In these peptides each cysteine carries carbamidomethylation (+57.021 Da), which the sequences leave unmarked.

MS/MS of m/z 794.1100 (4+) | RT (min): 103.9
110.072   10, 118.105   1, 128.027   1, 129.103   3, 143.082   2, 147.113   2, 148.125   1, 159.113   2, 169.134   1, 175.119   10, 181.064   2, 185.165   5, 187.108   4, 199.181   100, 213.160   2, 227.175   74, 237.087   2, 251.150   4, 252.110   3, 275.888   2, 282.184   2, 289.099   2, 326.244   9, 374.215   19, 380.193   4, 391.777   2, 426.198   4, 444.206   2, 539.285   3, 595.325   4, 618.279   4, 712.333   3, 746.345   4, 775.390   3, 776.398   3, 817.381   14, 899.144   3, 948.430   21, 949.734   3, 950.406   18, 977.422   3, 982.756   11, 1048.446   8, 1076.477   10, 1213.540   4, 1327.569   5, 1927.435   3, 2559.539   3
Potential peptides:
#1 LLVSMCQGNRDEN(deam)QSINHQMAQEDAQR	very low, 35%
#2 LLVSMCQGNRDENQ(deam)SINHQMAQEDAQR	very low, 20%
#3 LLVSMCQGN(deam)RDENQSINHQMAQEDAQR	very low, 15%
#4 LLVSMCQ(deam)GNRDENQSINHQMAQEDAQR	very low, 10%
The site of the modification is ambiguous.
Precursor neutral mass: 3172.411 Da
Peak assignments for the first candidate: immonium H = 110.072, internal VS-28 = 159.113, y1 = 175.119, internal LV-28 = 185.165, internal VS = 187.108, a2 = 199.181, internal LV = 213.160, b2 = 227.175, internal NH = 252.110, internal CQ = 289.099, b3 = 326.244, y3 = 374.215, internal N(deam)QSI = 444.206, y5 = 618.279, y12-17^2 = 712.333, y6 = 746.345, y7 = 817.381, y8 = 948.430, y16^2 = 950.406, y9 = 1076.477, y10 = 1213.540, y11 = 1327.569

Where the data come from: Sampled organism(s): Homo sapiens. Recorded for this sample: strain: HEK293T; material: cells; method: Q Exactive, data-dependent MS/MS. The digesting enzyme was trypsin. Fragmentation: HCD.